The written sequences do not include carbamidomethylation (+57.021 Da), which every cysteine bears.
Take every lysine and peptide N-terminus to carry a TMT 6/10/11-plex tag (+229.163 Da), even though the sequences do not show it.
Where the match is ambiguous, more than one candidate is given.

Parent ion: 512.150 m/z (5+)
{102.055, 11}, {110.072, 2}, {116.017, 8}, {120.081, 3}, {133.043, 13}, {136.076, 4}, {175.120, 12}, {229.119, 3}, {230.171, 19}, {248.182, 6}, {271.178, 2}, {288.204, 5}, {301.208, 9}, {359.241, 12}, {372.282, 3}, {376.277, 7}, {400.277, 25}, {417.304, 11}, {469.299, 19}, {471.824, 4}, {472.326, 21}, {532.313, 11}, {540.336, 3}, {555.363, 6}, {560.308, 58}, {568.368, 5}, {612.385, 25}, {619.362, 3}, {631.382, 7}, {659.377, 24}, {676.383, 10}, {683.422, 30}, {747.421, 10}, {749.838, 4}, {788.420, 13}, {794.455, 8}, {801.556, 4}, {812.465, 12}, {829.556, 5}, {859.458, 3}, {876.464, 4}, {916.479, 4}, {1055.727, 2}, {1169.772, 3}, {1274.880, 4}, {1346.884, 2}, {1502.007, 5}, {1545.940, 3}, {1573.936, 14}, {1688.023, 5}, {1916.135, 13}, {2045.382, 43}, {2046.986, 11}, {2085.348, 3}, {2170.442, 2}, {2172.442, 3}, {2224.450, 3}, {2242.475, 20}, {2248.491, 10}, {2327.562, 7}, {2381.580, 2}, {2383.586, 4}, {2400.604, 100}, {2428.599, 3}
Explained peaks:
| m/z | ion |
|---|---|
| 376.277 | y1 |
| 1274.880 | y5 |
| 1502.007 | y7 |
| 829.556 | b3 |
| 471.824 | b4^2 |
| 1055.727 | b5 |
| 1169.772 | b6 |
| 801.556 | a3 |
| 102.055 | imm(E) |
| 230.171 | tag ion |
Top candidate: LKELINISKKPK
Estimated confidence: 90%
Mods: only the fixed ones; Monoisotopic mass: 2555.7116 Da; Bonds covered: 6 of 11; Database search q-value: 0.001; From protein: DNA-directed RNA polymerase II subunit RPB1 (POLR2A, P24928); Protein positions: 1124-1135; Taxon: Homo sapiens; Neutral mass: 2555.714 Da; Order not fixed by the main ion series: L1-E3, S8-P11

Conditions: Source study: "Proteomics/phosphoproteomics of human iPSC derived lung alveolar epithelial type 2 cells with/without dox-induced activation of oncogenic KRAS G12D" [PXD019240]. Source species: Homo sapiens. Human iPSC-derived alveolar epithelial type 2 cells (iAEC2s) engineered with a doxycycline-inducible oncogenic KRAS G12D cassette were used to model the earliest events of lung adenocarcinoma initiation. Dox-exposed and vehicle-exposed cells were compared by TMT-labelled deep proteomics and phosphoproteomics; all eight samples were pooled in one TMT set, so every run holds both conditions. Recorded for this sample: strain: iPSC line with NKX2-1 GFP and SFTPC tdTomato reporters; material: iPSC-derived alveolar epithelial type 2 cells; genotype: doxycycline-inducible KRAS G12D in AAVS1; extract: whole proteome; tmt mix: doxycycline vs vehicle. The digesting enzyme was trypsin. Spectrometer: Q Exactive HF-X. These are deconvoluted peaks, so an ion of higher charge, the precursor included, can appear at its 1+ m/z.